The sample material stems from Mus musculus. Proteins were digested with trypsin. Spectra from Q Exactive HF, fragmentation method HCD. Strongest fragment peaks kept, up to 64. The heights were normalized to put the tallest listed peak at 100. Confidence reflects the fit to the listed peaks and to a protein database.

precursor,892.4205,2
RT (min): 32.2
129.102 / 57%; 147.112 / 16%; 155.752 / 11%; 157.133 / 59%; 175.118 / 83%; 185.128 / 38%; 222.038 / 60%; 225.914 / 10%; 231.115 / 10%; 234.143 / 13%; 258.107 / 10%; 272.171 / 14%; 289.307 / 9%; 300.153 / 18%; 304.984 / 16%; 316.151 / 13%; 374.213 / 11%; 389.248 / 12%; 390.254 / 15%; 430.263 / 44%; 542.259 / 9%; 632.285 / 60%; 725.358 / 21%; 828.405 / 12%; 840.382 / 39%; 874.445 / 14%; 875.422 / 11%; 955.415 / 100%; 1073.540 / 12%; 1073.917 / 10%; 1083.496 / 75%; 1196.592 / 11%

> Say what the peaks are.
a2 157.133 | y1 175.118 | b2 185.128 | b3 300.153 | int IDS 316.151 | y3 374.213 | y9²⁺ 542.259 | y6 725.358 | y7 840.382 | y8 955.415 | y9 1083.496 | y10 1196.592

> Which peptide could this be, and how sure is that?
* AIDSSNLKDDYSTAQR [99%]

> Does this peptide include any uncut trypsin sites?
The count is 1, after K8.

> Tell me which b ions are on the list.
b2 and b3.

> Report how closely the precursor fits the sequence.
-6.7 ppm, based on a calculated m/z of 892.4265.